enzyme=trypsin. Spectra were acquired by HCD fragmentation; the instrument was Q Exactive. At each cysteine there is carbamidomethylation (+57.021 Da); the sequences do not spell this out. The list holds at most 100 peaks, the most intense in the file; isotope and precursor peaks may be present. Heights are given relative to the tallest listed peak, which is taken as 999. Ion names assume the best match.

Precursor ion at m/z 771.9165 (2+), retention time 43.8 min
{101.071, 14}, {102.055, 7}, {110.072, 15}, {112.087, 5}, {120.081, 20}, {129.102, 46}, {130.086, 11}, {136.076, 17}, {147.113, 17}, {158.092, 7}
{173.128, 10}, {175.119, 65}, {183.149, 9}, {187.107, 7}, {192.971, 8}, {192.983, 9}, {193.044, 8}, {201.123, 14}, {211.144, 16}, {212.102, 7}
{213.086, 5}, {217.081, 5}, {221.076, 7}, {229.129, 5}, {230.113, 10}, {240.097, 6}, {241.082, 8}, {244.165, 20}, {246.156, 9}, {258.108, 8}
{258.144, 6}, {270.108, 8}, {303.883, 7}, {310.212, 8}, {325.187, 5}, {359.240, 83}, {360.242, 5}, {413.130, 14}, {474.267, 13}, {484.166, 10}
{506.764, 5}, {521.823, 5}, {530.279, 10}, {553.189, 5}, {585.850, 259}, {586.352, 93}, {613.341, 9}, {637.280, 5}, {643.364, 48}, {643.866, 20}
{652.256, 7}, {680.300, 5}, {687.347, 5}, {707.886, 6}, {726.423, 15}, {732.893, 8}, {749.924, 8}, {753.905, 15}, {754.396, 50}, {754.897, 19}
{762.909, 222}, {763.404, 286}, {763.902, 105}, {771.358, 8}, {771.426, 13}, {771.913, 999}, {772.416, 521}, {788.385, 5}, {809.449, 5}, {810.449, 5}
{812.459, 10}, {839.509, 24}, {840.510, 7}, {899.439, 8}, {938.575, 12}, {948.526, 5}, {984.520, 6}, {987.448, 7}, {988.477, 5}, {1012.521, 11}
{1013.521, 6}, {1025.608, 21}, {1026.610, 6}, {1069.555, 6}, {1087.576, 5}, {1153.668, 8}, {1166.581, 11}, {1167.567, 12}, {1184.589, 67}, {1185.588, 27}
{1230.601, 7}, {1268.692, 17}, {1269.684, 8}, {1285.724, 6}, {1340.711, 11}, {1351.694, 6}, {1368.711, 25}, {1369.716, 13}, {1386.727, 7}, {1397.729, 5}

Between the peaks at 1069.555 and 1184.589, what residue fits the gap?
The match is aspartate (D): gap 115.034, residue mass 115.027.

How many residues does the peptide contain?
14 residues.

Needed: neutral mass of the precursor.
M = (m/z − 1.00728) × 2 = 1541.818 Da.

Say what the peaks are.
175.119 y1 +R
246.156 y2 +A
359.240 y3 +I
474.267 y4 +D
521.823 y9(2+)
585.850 y11(2+) +GA
1285.724 y12 +N(deam)
643.364 y12(2+)
707.886 y13(2+) +E
258.108 b2 +QE
1069.555 b10
1184.589 b11 +D
1368.711 b13 +IA
158.092 y1-NH3
229.129 y2-NH3
613.341 y5-NH3
726.423 y6-NH3
839.509 y7-NH3
938.575 y8-NH3
1025.608 y9-NH3
1153.668 y11-NH3
1268.692 y12-NH3
1397.729 y13-NH3
240.097 b2-H2O
241.082 b2-NH3
413.130 b4-NH3
484.166 b5-NH3
1166.581 b11-H2O
1167.567 b11-NH3
1351.694 b13-NH3
101.071 a1
230.113 a2
1340.711 a13
762.909 prec-H2O(2+)
763.404 prec-NH3(2+)
771.913 prec(2+)
187.107 internal-SV
258.144 internal-ASV
102.055 E immonium
112.087 R-NH3 immonium
360.242 y3 iso1
586.352 y11(2+) iso1
643.866 y12(2+) iso1
763.902 prec-NH3(2+) iso1
772.416 prec(2+) iso1
840.510 y7-NH3 iso1
1026.610 y9-NH3 iso1
1185.588 b11 iso1
1269.684 y12-NH3 iso1
1369.716 b13 iso1

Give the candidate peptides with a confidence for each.
1. QEN(deam)GASVILRDIAR 99%

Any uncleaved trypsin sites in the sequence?
Yes, 1; the enzyme did not cut after R10.

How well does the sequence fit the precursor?
The calculated value is m/z 771.9154, and the resulting error is +1.5 ppm.

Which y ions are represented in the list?
y1, y2, y3, y4, y9, y11, y12 and y13.